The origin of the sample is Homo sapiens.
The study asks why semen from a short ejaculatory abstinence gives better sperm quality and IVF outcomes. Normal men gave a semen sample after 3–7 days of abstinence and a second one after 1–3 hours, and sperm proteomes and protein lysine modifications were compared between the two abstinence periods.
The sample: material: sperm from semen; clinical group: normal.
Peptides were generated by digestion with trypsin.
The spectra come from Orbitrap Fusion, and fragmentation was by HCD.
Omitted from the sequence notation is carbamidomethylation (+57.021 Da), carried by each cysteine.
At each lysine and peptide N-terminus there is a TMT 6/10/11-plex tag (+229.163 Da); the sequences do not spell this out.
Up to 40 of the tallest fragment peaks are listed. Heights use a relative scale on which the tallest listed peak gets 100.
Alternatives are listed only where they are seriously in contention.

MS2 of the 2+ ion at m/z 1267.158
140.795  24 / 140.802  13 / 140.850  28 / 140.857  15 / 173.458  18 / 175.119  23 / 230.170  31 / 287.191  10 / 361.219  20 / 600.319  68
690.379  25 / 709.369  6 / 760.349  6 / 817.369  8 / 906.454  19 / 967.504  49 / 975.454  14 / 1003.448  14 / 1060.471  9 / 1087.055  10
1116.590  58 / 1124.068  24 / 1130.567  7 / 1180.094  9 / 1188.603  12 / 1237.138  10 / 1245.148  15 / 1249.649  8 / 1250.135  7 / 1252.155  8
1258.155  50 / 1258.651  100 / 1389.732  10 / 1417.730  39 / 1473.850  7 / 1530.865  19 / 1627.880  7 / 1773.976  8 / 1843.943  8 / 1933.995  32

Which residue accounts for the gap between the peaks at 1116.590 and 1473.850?
They sit 357.260 apart, and that matches lysine (K) with a TMT 6/10/11-plex tag (residue mass 357.258).

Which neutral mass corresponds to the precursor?
Using (m/z − 1.00728) × 2, the mass is 2532.301 Da.

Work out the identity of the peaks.
175.119: y1+, 361.219: y3+, 690.379: y6+, 906.454: y8+, 1116.590: y10+, 1473.850: y11+, 1530.865: y12+, 1773.976: y14+, 1933.995: y15+, 967.504: y15++, 1124.068: y18++, 287.191: b1+, 600.319: b4+, 760.349: b5+, 817.369: b6+, 1003.448: b7+, 1060.471: b8+, 1417.730: b9+, 709.369: b9++, 1627.880: b11+, 1843.943: b13+, 1087.055: b16++, 1130.567: b17++, 1180.094: b18++, 975.454: a7+, 1389.732: a9+, 1258.155: prec-H2O++, 1258.651: prec-NH3++, 230.170: whole tag

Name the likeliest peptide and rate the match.
GPTDCGWGKPISESLESVR 0.99